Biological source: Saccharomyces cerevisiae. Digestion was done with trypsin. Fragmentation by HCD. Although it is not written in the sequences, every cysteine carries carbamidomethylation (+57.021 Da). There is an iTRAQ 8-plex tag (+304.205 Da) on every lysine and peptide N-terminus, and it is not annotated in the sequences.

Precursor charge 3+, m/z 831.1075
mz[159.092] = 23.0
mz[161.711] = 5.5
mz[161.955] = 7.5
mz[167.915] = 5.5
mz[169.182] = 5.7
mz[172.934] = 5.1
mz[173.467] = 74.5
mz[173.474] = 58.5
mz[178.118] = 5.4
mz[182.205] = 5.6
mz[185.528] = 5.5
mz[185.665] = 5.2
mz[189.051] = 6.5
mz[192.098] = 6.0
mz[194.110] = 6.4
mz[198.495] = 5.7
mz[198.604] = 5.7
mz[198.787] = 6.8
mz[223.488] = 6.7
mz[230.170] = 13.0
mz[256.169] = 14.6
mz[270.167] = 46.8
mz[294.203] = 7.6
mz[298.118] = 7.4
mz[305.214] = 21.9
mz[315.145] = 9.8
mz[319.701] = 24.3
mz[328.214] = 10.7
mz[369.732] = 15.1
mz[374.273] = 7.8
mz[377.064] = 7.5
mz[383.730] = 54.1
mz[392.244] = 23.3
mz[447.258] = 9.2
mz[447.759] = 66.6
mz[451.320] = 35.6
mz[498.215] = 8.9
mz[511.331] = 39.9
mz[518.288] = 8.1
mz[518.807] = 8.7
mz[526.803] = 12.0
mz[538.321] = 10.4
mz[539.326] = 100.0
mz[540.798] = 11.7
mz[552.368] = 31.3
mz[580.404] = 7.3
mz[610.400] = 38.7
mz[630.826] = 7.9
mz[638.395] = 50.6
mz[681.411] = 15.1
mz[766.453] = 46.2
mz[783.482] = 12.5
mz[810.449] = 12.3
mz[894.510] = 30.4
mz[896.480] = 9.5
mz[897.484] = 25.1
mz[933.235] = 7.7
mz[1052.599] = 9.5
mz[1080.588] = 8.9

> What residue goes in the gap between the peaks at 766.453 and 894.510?
The separation is 128.057, consistent with glutamine (Q) at residue mass 128.059.

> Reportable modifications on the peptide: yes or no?
Negative.

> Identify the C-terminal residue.
K, that is, lysine.

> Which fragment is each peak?
451.320 y1, 552.368 y2, 681.411 y3, 810.449 y4, 897.484 y5, 539.326 b2, 270.167 b2(2+), 638.395 b3, 319.701 b3(2+), 766.453 b4, 383.730 b4(2+), 894.510 b5, 447.759 b5(2+), 1080.588 b6, 540.798 b6(2+), 374.273 a1, 511.331 a2, 610.400 a3, 1052.599 a6, 315.145 internal QW, 159.092 imm. W, 305.214 cleaved tag

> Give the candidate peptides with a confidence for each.
PHVQQWQSGELSEETK
Match confidence: 99%
Runners-up: none found

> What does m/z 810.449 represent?
m/z 810.449 is assigned as y4, that is, the last 4 residues (EETK), charge 1+.

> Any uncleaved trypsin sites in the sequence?
Count: 0.

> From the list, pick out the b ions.
b2, b3, b4, b5 and b6.

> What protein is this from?
ADP-ribosylation factor GTPase-activating protein GCS1 (GCS1, P35197), residues 271 to 286.